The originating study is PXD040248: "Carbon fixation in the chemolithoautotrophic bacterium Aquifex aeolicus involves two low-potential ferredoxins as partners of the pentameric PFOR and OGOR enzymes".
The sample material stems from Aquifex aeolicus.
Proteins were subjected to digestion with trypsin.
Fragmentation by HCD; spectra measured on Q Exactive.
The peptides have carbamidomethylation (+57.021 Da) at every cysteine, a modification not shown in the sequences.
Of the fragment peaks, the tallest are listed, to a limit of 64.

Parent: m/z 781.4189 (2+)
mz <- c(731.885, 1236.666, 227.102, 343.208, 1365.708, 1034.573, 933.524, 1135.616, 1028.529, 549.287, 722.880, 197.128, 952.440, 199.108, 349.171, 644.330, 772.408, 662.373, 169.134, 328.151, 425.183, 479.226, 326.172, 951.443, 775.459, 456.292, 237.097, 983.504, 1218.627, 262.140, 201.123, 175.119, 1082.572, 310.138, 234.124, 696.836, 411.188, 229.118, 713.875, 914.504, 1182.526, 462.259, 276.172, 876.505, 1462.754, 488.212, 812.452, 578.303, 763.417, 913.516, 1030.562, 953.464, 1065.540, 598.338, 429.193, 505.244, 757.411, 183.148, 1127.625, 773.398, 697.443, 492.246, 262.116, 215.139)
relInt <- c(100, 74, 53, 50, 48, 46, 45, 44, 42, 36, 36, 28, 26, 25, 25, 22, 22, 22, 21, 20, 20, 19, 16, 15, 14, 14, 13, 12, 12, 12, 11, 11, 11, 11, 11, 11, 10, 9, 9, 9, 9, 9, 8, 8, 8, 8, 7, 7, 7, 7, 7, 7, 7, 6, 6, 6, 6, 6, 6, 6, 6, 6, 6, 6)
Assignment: VPETTTGTILSLSDK (confident, 99%)
Modified residues: none | Monoisotopic mass: 1560.8247 Da | Mass error: -0.9 ppm | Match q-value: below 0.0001 | Protein: Glycine--tRNA ligase beta subunit (glyS, O67898) | Position in protein: 434-448 | Organism: Aquifex aeolicus | Precursor neutral mass: 1560.823 Da | Order not shown by the fragments: D14-K15
Peak annotations: 169.134 a2, 197.128 b2, 199.108 internal-PE-CO, 201.123 internal-LS, 215.139 internal-TI, 227.102 internal-PE, 262.140 y2, 310.138 internal-PET-H2O, 326.172 b3, 328.151 internal-PET, 349.171 y3, 462.259 y4, 549.287 y5, 662.373 y6, 722.880 y14-H2O(2+), 731.885 y14(2+), 772.408 precursor-H2O(2+), 775.459 y7, 876.505 y8, 933.524 y9, 1034.573 y10, 1082.572 b11-H2O, 1135.616 y11, 1236.666 y12, 1365.708 y13, 1462.754 y14